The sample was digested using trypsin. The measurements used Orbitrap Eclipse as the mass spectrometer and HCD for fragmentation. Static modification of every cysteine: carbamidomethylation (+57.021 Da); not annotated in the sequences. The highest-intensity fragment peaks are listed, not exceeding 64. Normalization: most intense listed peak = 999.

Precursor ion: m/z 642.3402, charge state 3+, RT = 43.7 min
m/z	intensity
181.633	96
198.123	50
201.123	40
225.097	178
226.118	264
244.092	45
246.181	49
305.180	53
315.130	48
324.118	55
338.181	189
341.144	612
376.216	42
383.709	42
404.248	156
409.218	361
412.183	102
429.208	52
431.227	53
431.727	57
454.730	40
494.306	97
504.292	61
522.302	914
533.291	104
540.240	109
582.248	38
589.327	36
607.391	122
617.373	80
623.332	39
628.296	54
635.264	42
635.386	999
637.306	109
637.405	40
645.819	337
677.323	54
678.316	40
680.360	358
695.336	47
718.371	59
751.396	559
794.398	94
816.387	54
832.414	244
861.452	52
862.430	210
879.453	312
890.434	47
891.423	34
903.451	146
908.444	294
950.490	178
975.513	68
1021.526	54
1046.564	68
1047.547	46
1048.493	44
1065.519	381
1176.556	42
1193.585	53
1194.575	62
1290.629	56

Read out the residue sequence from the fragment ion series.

Precursor record: m/z 642.3402 | charge 3+ | neutral mass 1923.999 Da.

y ions read from the C-terminal end; the starting point is water plus a proton (19.018):
y2 246.181: +227.163 = a gap, perhaps K + V
y4 404.248: +158.067 = a gap, perhaps A + S, or G + T
y5 533.291: +129.043 = E
y6 680.360: +147.069 = F
y7 751.396: +71.036 = A
y8 879.453: +128.057 = Q
y9 950.490: +71.037 = A
y10 1065.519: +115.029 = D
y11 1193.585: +128.066 = Q
y12 1290.629: +97.044 = P
What remains between the final y ion and the whole peptide (MH+)? 634.38 = a stretch of undetermined residues

b fragments, read from the N-terminus, starting with one proton (1.007):
b2 225.097: +224.090 = a gap, perhaps H + S
b3 338.181: +113.084 = L/I
b4 409.218: +71.037 = A
b5 522.302: +113.084 = L/I
b6 635.386: +113.084 = L/I
b? 1046.564: +411.178 = a stretch of undetermined residues

Putting the steps together: <gap 224.090>LALLPQDAQAFE<gap 158.067><gap 227.163>. This is not a full sequence. L = Leu or Ile.

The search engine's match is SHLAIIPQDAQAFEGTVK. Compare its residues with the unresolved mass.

224.090 = SH (calculated 224.091)
158.067 = GT (calculated 158.069)
227.163 = VK (calculated 227.163)
Peptide mass: 1924.005 Da (calculated).

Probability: 0.99
Fragment annotation:
y2: 246.181
y4: 404.248
y5: 533.291
y6: 680.360
y7: 751.396
y8: 879.453
y9: 950.490
y10: 1065.519
y11: 1193.585
y12: 1290.629
y12++: 645.819
b2: 225.097
b3: 338.181
b4: 409.218
b5: 522.302
b6: 635.386
b10: 1046.564
b12++: 623.332
y8-H2O: 861.452
y8-NH3: 862.430
y8-H2O++: 431.227
y10-NH3: 1048.493
y11-NH3: 1176.556
y12-NH3++: 637.306
b5-H2O: 504.292
b6-H2O: 617.373
a5: 494.306
a6: 607.391
int(PQ-CO): 198.123
int(TV): 201.123
int(PQ): 226.118
int(QD): 244.092
int(QDA): 315.130
int(PQD): 341.144
int(PQDA): 412.183
int(PQDAQ): 540.240
y8-H2O++ M+1: 431.727